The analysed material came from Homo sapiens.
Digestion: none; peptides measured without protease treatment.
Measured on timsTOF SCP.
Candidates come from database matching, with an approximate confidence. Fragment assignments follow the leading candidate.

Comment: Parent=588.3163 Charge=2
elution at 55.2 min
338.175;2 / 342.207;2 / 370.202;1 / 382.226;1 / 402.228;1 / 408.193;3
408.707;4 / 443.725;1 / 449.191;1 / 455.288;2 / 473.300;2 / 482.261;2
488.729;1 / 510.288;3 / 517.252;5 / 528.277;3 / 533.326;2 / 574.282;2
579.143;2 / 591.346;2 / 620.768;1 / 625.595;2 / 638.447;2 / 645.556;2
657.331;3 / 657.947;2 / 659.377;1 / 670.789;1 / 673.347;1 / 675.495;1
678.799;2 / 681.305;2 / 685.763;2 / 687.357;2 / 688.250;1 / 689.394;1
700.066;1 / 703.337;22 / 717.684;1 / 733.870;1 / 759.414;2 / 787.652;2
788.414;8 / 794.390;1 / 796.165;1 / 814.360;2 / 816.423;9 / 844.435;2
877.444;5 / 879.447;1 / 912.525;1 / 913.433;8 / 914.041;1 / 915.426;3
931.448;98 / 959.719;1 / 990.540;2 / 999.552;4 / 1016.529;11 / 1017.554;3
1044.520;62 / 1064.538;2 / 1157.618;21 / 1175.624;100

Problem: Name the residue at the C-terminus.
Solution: Residue: leucine or isoleucine (L/I).

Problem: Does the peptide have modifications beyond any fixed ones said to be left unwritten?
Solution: The answer is no.

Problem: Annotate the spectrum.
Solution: 342.207 y3-H2O, 370.202 b3-H2O, 408.707 b6^2+, 455.288 y4-H2O, 473.300 y4, 517.252 b4, 528.277 int(WIDL), 659.377 y5, 703.337 b5, 788.414 y6, 816.423 b6, 913.433 b7-H2O, 931.448 b7, 1016.529 a8, 1044.520 b8, 1175.624 precursor

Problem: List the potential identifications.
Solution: HLHEWIDLI
Conf.: 0.99

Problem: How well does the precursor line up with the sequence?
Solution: Computed m/z 588.3140, giving +3.9 ppm error.

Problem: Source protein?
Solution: Protein FAN (NSMAF, Q92636), residues 505 to 513; number of other genes with the same peptide: 3.

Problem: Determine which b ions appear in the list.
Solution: b4, b5, b6, b7 and b8.